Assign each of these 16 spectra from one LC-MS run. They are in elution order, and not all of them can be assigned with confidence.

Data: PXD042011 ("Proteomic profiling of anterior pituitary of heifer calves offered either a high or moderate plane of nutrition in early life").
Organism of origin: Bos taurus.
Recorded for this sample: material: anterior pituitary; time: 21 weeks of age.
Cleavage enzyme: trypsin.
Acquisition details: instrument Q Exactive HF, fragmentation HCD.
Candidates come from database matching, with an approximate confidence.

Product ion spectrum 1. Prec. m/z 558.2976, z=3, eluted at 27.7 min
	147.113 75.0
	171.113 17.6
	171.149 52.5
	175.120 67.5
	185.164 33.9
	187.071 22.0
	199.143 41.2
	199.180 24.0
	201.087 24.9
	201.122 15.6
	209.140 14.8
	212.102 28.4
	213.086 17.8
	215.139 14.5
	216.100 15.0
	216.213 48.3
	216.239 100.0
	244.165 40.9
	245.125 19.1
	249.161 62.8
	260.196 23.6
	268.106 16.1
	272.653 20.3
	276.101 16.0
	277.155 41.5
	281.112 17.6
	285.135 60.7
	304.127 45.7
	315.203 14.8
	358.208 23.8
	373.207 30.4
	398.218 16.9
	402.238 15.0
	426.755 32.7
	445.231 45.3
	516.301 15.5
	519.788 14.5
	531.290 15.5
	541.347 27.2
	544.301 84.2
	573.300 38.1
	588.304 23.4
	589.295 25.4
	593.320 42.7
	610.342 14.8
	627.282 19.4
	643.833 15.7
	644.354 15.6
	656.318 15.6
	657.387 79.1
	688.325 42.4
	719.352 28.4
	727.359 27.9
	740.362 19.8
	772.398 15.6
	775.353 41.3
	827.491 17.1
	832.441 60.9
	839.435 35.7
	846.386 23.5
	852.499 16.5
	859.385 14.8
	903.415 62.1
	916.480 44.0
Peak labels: 147.113 y1 +K, 244.165 y2 +P, 315.203 y3 +A, 402.238 y4 +S, 573.300 y6 +GN, 688.325 y7 +N[+0.9840], 775.353 y8 +S, 846.386 y9 +A, 903.415 y10 +G, 445.231 b4, 544.301 b5 +V, 272.653 b5^2, 657.387 b6 +L, 827.491 b8 +LG, 516.301 a5, 216.100 int(GAS)
ID: HGHLVLLGASN[+0.9840]GNSAPK (secure, 98%)
Bond coverage: 12 of 16
From protein: FRAS1-related extracellular matrix protein 2 (FREM2, F1MFH3)
Precursor neutral mass: 1671.871 Da

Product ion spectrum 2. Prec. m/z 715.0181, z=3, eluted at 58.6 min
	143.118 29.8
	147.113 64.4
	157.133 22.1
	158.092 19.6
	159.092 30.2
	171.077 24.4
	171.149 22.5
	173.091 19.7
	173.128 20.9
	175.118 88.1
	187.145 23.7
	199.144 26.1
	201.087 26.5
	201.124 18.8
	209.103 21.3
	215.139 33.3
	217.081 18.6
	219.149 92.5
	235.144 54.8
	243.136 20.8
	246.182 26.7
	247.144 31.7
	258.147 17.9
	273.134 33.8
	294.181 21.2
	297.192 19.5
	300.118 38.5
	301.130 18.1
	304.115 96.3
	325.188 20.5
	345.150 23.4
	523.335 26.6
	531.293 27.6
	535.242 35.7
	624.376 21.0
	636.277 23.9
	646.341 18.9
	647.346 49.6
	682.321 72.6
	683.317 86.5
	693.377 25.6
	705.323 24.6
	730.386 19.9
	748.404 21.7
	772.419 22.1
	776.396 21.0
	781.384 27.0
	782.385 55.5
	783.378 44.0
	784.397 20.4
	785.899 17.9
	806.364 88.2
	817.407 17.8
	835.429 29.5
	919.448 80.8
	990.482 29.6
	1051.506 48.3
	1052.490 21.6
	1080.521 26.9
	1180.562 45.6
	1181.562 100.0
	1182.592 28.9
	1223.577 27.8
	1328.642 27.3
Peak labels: 147.113 y1 +K, 705.323 y5, 806.364 y6 +T, 919.448 y7 +I, 990.482 y8 +A, 647.346 b5, 748.404 b6 +T, 835.429 b7 +S, 1051.506 b9 +TD, 1223.577 b11 +TA, 776.396 b14^2 +ITN, 258.147 y2-H2O, 730.386 b6-H2O, 817.407 b7-H2O, 304.115 int(STD), 159.092 immonium W
ID: RTFLETSTDTAITNEWEK via the M+1 peak (secure, 99%)
Bond coverage: 10 of 17
From protein: Protein 4.1 (EPB41L3, E1B7S3)
Precursor neutral mass: 2142.032 Da (M+1 peak)

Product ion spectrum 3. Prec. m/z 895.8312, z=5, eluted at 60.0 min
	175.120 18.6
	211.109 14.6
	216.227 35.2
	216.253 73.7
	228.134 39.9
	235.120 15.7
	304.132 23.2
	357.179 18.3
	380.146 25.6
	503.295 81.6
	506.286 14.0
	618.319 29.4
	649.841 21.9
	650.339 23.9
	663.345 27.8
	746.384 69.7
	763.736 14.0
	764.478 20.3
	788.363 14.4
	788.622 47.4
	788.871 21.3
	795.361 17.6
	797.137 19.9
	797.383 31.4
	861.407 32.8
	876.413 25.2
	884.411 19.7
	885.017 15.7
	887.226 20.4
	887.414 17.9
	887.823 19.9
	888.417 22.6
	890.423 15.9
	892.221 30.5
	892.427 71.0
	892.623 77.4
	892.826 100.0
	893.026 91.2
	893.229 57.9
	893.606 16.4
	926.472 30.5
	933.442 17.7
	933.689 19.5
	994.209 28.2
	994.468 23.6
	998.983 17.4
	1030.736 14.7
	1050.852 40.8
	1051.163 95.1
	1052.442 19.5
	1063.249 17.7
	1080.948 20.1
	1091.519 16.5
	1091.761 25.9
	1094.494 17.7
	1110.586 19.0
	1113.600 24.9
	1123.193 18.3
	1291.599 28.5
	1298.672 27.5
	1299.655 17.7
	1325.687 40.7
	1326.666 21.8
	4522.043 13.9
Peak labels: 175.120 y1 +R, 503.295 y4 +TIN, 618.319 y5 +D, 746.384 y6 +Q, 861.407 y7 +D, 1291.599 y11, 228.134 b2 +LN, 357.179 b3 +E, 926.472 b8, 1110.586 b10 +IA, 1325.687 b12 +NT, 663.345 b12^2, 887.414 y15-NH3^2, 211.109 b2-NH3, 892.221 prec-H2O^5, 892.427 prec-NH3^5, 304.132 int(ATM), 892.623 prec-NH3^5 iso1, 892.826 prec-NH3^5 iso2, 893.026 prec-NH3^5 iso3
ID: LNEQGLRDIANTPHELYRN[+0.9840]NYATMRPDSTEIDQDTINR (uncertain, 45%); or LNEQGLRDIANTPHELYRNN[+0.9840]YATMRPDSTEIDQDTINR (outside chance, 35%); or LNEQGLRDIAN[+0.9840]TPHELYRNNYATMRPDSTEIDQDTINR (outside chance, 5%)
From protein: Collagen alpha-2(VI) chain (COL6A2, A0AAA9TXG2)
Precursor neutral mass: 4474.120 Da

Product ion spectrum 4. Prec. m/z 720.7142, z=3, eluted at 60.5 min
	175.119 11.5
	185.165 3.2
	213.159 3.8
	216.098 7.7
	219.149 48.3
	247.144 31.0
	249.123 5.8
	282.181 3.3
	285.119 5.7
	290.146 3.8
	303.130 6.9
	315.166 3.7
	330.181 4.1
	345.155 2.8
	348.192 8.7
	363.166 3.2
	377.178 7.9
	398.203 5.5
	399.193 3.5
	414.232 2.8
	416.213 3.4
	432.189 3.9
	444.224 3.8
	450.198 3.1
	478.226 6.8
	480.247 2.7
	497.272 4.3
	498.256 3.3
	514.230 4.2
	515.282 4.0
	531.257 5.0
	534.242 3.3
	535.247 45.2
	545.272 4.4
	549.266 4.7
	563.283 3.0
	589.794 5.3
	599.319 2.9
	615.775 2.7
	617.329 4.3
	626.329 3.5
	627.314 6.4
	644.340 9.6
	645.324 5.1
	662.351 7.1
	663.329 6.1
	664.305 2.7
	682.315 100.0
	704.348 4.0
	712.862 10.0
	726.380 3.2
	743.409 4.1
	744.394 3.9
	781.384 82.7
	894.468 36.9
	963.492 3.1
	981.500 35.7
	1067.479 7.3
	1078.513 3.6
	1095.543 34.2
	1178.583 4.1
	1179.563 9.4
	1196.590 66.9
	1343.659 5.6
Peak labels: none made
ID: not identified
Precursor neutral mass: 2159.121 Da

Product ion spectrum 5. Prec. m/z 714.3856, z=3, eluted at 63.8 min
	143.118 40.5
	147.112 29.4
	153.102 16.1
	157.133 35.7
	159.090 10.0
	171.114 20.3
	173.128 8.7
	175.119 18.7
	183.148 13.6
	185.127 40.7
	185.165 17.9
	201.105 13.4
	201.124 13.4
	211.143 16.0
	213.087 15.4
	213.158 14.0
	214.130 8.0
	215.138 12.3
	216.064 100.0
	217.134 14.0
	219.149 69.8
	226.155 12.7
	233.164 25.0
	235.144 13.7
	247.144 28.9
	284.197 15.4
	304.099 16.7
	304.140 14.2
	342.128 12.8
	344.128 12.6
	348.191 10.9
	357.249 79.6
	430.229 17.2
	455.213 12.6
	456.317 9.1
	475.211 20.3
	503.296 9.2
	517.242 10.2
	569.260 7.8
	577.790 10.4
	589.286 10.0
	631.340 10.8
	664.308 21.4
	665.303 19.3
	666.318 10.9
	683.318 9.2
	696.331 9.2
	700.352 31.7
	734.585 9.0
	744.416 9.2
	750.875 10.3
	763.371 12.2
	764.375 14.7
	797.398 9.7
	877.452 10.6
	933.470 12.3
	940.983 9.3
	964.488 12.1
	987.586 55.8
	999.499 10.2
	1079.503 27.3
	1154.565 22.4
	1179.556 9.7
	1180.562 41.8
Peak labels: 147.112 y1 +K, 357.249 y3 +PL, 456.317 y4 +V, 987.586 y9, 214.130 b2 +GR, 475.211 b4 +TC[+57.0215], 700.352 b6 +PK, 797.398 b7 +P, 1154.565 b10 +DEL, 577.790 b10^2, 683.318 b6-NH3, 342.128 int(PDE), 455.213 int(PDEL), 631.340 int(PFSTVV)
ID: GRTC[+57.0215]PKPDELPFSTVVPLK (probable, 90%)
Bond coverage: 8 of 18
From protein: Beta-2-glycoprotein 1 (APOH, P17690)
Precursor neutral mass: 2140.135 Da

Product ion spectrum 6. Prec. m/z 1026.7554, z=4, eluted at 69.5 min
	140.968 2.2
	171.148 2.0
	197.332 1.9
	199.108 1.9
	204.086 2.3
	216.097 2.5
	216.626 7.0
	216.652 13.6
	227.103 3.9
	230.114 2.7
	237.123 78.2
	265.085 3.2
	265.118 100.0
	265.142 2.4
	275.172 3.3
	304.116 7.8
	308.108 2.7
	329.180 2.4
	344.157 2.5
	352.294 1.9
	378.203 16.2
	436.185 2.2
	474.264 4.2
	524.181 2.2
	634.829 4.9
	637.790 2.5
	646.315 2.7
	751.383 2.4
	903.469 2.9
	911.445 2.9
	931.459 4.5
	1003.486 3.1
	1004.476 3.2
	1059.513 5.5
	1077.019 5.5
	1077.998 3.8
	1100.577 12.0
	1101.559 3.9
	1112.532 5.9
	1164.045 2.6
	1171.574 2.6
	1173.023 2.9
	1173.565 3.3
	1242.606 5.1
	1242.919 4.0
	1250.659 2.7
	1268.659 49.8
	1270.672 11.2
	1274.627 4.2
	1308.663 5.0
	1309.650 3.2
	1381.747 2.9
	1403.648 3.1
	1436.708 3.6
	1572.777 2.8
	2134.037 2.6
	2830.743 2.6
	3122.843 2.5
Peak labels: 275.172 y2 +QK, 474.264 y4 +AQ, 1100.577 y10, 1268.659 y12 +PA, 634.829 y12^2, 1381.747 y13 +I, 1003.486 y18^2, 1077.019 y19^2 +F, 1112.532 y20^2 +A, 265.118 b2 +TY, 378.203 b3 +I, 1308.663 b11, 1436.708 b12 +Q, 1250.659 y12-H2O, 646.315 b11-NH3^2, 931.459 b16-NH3^2, 237.123 a2, 199.108 int(PT), 216.097 int(NT), 227.103 int(PE), 230.114 int(TQ), 308.108 int(FC[+57.0215]), 329.180 int(SIQ), 344.157 int(QNT), 524.181 int(C[+57.0215]FSE)
ID: TYIPEGQRYSIQNTQVAFC[+57.0215]FSETIPAPTGKNEAQQK via the M+2 peak (probable, 85%)
Bond coverage: 12 of 35
Precursor neutral mass: 4102.992 Da (M+2 peak)

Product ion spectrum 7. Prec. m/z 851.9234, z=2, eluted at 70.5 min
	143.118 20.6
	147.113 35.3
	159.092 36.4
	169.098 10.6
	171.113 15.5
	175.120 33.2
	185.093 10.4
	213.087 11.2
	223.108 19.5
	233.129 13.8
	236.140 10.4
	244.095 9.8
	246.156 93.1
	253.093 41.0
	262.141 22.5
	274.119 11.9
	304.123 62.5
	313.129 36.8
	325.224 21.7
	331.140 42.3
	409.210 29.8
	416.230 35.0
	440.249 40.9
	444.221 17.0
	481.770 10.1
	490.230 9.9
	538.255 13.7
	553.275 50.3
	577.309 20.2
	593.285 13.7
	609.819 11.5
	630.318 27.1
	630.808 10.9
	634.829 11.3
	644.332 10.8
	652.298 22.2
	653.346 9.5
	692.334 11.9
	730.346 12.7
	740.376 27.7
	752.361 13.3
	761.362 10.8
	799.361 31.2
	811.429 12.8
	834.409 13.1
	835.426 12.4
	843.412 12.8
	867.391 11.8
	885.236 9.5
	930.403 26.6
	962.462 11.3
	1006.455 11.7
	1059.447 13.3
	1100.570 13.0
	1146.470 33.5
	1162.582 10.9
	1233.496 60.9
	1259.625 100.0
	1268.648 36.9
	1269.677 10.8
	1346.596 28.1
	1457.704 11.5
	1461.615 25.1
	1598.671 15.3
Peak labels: 175.120 y1 +R, 246.156 y2 +A, 490.230 y4 +ED, 834.409 y7 +TKD, 962.462 y8 +Q, 1162.582 y10 +SL, 1259.625 y11 +P, 630.318 y11^2, 274.119 b2 +WS, 331.140 b3 +G, 444.221 b4 +L, 1457.704 b13, 313.129 b3-H2O, 416.230 a4, 843.412 prec-NH3^2, 159.092 immonium W
ID: WSGLPSLQTKDEDAR (secure, 99%)
Bond coverage: 9 of 14
Precursor neutral mass: 1701.832 Da

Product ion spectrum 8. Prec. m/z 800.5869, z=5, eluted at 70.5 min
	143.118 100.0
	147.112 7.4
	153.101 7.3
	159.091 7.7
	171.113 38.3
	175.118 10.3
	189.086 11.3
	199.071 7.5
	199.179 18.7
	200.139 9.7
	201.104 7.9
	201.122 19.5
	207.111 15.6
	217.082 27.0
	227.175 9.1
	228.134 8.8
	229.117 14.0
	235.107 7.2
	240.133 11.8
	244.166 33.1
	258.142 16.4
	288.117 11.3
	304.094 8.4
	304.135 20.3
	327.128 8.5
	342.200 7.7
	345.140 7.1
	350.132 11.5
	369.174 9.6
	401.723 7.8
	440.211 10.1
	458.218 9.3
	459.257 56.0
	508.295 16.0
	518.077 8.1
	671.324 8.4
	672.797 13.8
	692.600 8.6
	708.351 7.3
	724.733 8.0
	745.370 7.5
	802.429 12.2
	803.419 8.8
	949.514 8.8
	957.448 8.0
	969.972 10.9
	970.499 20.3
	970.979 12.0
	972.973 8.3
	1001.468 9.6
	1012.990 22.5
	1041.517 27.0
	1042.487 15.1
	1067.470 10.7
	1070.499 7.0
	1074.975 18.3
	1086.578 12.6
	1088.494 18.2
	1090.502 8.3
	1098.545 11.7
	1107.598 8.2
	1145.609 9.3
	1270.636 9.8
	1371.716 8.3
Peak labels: 147.112 y1 +K, 244.166 y2 +P, 802.429 y7, 401.723 y7^2, 1012.990 y17^2, 1041.517 y18^2 +G, 171.113 b2 +GI, 258.142 b3 +S, 458.218 b5 +EA, 153.101 b2-H2O, 240.133 b3-H2O, 369.174 b4-H2O, 440.211 b5-H2O, 143.118 a2, 288.117 int(SEA), 345.140 int(SEAG), 350.132 int(FDS)
ID: GISEAGFLDDRVHDSMALGPGYDRPFQFDSSVREPK via the M+3 peak (uncertain, 60%)
Precursor neutral mass: 3997.898 Da (M+3 peak)

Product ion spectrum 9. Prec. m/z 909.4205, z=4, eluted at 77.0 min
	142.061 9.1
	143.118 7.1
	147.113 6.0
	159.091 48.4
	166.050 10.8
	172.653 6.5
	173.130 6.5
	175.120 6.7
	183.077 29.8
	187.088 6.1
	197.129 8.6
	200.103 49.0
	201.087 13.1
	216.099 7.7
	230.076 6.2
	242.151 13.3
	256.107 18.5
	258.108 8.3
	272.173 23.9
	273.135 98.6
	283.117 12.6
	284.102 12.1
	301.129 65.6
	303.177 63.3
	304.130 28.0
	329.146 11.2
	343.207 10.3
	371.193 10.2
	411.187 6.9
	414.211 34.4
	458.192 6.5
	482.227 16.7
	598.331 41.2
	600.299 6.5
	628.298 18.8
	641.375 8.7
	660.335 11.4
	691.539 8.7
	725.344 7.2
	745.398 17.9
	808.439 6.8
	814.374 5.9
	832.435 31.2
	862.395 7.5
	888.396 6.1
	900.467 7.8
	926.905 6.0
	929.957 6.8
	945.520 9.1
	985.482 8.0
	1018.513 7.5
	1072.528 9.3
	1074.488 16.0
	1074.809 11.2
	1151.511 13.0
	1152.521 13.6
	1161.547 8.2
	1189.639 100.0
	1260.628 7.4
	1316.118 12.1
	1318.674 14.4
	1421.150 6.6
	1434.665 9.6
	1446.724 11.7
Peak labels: 175.120 y1 +R, 303.177 y2 +Q, 660.335 y5 +LED, 862.395 y7 +SD, 1161.547 y10 +GNK, 1434.665 y12 +LC[+57.0215], 929.957 y16^2, 301.129 b2 +NW, 414.211 b3 +I, 888.396 b14^2, 283.117 b2-H2O, 284.102 b2-NH3, 1421.150 b24-H2O^2, 273.135 a2, 159.091 immonium W
ID: NWISQLQMHAYC[+57.0215]ENPDIVLC[+57.0215]GNKSDLEDQR via the M+1 peak (probable, 90%)
Bond coverage: 9 of 29
Precursor neutral mass: 3633.653 Da (M+1 peak)

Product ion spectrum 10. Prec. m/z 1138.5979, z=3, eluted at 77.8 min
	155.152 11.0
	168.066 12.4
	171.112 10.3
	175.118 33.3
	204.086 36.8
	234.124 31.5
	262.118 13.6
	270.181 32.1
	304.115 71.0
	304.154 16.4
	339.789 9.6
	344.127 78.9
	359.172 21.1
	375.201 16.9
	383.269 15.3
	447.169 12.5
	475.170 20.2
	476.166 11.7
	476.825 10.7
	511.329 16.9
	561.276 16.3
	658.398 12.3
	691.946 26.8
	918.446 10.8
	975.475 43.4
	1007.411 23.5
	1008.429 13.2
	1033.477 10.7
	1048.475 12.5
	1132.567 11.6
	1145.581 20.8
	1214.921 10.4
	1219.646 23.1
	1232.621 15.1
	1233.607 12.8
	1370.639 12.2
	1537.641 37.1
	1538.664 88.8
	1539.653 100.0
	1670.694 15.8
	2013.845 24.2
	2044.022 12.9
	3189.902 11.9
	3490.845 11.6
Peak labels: 175.118 y1 +R, 1145.581 y10, 1232.621 y11 +S, 171.112 b2 +VA, 270.181 b3 +V, 383.269 b4 +I, 511.329 b5 +Q, 658.398 b6 +F, 975.475 b9 +SDD
ID: VAVIQFSDDPRVEFLLNVHSSKDEVQNAVR via the M+2 peak (favoured, 70%); or VAVIQFSDDPRVEFLLN[+0.9840]VHSSKDEVQNAVR via the M+1 peak (outside chance, 20%)
From protein: Collagen alpha-3(VI) chain (COL6A3, E1BB91)
Precursor neutral mass: 3412.772 Da (M+2 peak)

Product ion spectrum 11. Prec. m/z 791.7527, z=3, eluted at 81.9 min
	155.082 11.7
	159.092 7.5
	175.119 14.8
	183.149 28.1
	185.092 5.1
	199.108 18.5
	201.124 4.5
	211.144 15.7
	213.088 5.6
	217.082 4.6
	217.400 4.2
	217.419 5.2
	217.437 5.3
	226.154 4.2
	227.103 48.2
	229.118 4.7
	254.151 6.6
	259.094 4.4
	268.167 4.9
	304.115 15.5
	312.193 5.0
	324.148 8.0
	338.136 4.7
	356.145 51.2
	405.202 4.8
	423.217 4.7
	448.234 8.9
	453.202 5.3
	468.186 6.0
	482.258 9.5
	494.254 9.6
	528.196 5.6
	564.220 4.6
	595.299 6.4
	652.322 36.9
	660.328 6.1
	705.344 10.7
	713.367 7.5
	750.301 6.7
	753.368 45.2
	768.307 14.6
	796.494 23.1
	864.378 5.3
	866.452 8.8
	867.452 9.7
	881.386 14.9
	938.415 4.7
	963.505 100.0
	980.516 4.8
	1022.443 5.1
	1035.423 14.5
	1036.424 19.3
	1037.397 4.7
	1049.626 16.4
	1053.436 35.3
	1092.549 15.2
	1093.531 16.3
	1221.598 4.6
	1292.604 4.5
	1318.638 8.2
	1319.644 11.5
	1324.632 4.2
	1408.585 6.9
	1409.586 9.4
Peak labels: 796.494 y8, 1049.626 y11 +PGV, 324.148 b2 +HW, 423.217 b3 +V, 494.254 b4 +A, 705.344 b7 +PGG, 405.202 b3-H2O, 159.092 immonium W
ID: HWVAPGGPFSADTPGVPSPIAALK via the M+1 peak (uncertain, 55%)
Precursor neutral mass: 2372.236 Da (M+1 peak)

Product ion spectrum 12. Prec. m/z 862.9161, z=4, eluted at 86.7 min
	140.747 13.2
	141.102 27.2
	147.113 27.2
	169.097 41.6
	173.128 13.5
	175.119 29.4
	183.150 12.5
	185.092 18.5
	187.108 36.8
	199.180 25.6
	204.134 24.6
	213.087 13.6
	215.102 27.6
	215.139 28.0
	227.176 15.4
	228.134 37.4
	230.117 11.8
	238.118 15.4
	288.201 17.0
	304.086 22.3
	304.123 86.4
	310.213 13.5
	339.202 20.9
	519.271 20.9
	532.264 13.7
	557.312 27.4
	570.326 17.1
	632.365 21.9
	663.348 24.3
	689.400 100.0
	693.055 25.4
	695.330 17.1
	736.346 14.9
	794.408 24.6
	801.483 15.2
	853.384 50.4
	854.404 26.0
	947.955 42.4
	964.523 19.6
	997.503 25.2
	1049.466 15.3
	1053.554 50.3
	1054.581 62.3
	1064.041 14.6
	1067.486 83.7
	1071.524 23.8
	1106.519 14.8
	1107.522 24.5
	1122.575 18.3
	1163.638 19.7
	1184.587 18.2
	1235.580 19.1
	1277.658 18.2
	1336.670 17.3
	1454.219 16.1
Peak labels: 147.113 y1 +K, 204.134 y2 +G, 689.400 y6, 1336.670 y12, 947.955 y17^2, 997.503 y18^2 +V, 1106.519 y20^2 +SM, 215.102 b2 +VD, 663.348 b6, 1067.486 b10, 1235.580 b12 +PA, 1049.466 b10-H2O, 187.108 a2
ID: VDPTHLGMTDPASMVNAEIMSSTKEDPQFLGK via the M+2 peak (probable, 90%)
Bond coverage: 10 of 31
From protein: G protein regulated inducer of neurite outgrowth 1 (GPRIN1, F1N748)
Precursor neutral mass: 3447.635 Da (M+2 peak)

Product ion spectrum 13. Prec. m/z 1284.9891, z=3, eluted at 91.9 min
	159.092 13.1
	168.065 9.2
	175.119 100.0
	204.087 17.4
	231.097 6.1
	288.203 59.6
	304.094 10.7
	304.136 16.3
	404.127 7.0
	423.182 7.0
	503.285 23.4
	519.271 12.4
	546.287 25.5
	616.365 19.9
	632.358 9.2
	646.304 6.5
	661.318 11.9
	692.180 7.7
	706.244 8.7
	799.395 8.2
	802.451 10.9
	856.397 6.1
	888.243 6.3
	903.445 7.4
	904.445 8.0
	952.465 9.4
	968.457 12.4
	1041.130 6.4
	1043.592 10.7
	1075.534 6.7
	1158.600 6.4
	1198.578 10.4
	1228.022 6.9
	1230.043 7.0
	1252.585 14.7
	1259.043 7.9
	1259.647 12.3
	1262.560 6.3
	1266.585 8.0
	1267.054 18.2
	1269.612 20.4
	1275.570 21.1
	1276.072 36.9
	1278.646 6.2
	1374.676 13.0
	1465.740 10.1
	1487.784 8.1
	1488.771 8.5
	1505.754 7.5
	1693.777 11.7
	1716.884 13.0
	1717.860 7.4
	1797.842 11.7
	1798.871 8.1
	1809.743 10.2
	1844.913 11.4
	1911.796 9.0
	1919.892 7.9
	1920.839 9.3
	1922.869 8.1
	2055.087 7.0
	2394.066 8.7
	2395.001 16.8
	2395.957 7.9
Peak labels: 503.285 y5, 616.365 y6 +L, 802.451 y7 +W, 1043.592 y10 +GAL, 1158.600 y11 +D, 1259.647 y12 +T, 1374.676 y13 +D, 1487.784 y14 +L, 1716.884 y16 +TQ, 1844.913 y18 +GA, 2055.087 y20 +PL, 799.395 b7, 1198.578 b11, 1269.612 b12 +A, 1465.740 b14 +PV, 1797.842 b18, 1252.585 b12-NH3, 1278.646 prec-H2O^3, 159.092 immonium W
ID: QREGSLQVGNEAPVTGSSPLGATQLDTDGALWLGGLEK via the M+1 peak (probable, 90%)
Bond coverage: 15 of 37
From protein: Agrin (AGRN, A0A3Q1LTY7)
Precursor neutral mass: 3851.945 Da (M+1 peak)

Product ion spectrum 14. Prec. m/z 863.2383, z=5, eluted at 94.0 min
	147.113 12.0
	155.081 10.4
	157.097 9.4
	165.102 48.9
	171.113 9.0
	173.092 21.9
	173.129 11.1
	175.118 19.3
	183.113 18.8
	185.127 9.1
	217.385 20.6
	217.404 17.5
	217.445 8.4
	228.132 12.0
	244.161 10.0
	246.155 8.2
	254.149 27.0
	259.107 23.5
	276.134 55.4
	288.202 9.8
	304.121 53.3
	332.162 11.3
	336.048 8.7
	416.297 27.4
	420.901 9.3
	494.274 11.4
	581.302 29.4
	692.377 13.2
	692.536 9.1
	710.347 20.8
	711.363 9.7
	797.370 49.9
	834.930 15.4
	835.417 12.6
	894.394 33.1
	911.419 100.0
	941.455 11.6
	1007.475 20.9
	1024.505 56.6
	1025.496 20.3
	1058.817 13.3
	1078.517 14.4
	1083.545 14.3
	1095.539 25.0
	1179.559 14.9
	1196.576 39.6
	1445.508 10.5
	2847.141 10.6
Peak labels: 175.118 y1 +R, 246.155 y2 +A, 494.274 y4 +TF, 581.302 y5 +S, 710.347 y6 +E, 797.370 y7 +S, 911.419 y8 +N, 1024.505 y9 +L, 1095.539 y10 +A, 1196.576 y11 +T, 834.930 b15^2, 894.394 y8-NH3, 1007.475 y9-NH3, 1078.517 y10-NH3, 1179.559 y11-NH3, 155.081 int(TA-H2O), 171.113 int(AV), 173.092 int(TA), 185.127 int(AL), 228.132 int(NL)
ID: RAALPSHVVTM[+15.9949]LDNFPTNLHPMSQLSAAVTALNSESTFAR via the M+1 peak (uncertain, 60%); or RAALP[+15.9949]SHVVTMLDNFPTNLHPMSQLSAAVTALNSESTFAR via the M+1 peak (outside chance, 15%)
Precursor neutral mass: 4311.155 Da (M+1 peak)

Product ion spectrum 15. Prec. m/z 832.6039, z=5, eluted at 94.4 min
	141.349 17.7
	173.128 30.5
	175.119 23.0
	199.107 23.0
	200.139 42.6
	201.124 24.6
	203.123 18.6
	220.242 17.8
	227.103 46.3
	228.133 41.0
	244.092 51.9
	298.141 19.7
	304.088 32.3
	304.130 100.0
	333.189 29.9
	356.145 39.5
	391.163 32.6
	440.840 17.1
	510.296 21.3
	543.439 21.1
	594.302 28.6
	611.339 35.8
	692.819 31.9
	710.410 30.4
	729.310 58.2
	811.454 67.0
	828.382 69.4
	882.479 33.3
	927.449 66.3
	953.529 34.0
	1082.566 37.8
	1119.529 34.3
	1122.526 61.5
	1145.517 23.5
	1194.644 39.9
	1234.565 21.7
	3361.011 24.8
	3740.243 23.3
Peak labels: 510.296 y4, 611.339 y5 +T, 710.410 y6 +V, 811.454 y7 +T, 882.479 y8 +A, 953.529 y9 +A, 1082.566 y10 +E, 244.092 b2 +QD, 391.163 b3 +F, 594.302 y5-NH3, 927.449 b16-NH3^2, 356.145 int(PEE)
ID: QDFPIIFHGVMGKDEREGNSPSFFNPEEAATVTSYLK via the M+1 peak (probable, 85%)
Bond coverage: 9 of 36
From protein: Putative helicase MOV-10 (MOV10, Q0V8H6)
Precursor neutral mass: 4157.983 Da (M+1 peak)

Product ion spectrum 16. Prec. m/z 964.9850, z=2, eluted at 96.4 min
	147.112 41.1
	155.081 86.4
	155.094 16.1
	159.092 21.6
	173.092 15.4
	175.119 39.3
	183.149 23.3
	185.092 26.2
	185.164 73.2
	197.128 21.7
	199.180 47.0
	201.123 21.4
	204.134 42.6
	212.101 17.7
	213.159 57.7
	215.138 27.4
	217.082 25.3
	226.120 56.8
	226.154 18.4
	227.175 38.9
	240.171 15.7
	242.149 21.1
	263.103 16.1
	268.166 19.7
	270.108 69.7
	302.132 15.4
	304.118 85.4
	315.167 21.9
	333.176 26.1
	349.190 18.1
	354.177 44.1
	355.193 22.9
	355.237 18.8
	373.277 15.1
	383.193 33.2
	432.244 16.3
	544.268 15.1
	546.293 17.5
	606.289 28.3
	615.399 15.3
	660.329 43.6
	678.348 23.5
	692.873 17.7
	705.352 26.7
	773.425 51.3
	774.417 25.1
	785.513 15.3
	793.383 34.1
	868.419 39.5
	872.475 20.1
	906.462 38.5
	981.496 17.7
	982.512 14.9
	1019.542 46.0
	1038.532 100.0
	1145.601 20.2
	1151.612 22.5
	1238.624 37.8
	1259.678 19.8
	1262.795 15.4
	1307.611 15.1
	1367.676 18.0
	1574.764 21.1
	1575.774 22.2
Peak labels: 147.112 y1 +K, 349.190 y3 +MA, 606.289 y5 +QE, 705.352 y6 +V, 868.419 y7 +Y, 981.496 y8 +I, 1038.532 y9 +G, 1151.612 y10 +I, 1238.624 y11 +S, 1367.676 y12 +E, 213.159 b2 +VL, 201.123 y2-NH3, 906.462 y16-H2O^2, 544.268 b5-H2O, 185.164 a2
ID: VLFDSESIGIYVQEMAK (secure, 99%)
Bond coverage: 11 of 16
From protein: Core histone macro-H2A (MACROH2A1, A0AAA9TLZ5)
Precursor neutral mass: 1927.955 Da